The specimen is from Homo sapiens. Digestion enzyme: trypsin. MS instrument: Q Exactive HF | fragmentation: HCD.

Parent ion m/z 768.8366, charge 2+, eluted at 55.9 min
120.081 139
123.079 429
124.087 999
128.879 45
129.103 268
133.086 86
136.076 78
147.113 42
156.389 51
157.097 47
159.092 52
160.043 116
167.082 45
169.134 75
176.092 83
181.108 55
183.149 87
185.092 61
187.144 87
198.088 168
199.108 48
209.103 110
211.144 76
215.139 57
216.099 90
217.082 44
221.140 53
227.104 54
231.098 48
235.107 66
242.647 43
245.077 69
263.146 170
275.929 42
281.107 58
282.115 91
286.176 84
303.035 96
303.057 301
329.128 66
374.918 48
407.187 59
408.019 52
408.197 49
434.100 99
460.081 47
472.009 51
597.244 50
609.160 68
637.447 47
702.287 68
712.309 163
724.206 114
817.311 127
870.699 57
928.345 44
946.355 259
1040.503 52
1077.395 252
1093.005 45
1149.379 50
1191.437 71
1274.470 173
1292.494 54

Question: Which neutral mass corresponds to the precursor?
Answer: Using (m/z − 1.00728) × 2, the mass is 1535.659 Da.

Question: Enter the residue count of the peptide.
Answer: 14 residues in total.

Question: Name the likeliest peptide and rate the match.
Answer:
1. HADGSFSDEMNTIL (confidence 0.99)

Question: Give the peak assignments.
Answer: 120.08 = imm F | 181.11 = a2 | 209.10 = b2 | 597.24 = b6-H2O | 702.29 = b7 | 817.31 = b8 | 928.35 = b9-H2O | 946.36 = b9 | 1077.40 = b10 | 1191.44 = b11 | 1274.47 = b12-H2O | 1292.49 = b12

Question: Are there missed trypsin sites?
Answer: No.

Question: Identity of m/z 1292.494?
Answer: The signal at m/z 1292.494 is annotated b12: the first 12 residues (HADGSFSDEMNT), charge 1+.

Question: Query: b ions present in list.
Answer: b2, b7, b8, b9, b10, b11 and b12.

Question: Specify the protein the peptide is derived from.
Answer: Pro-glucagon (GCG, P01275), residues 146 to 159.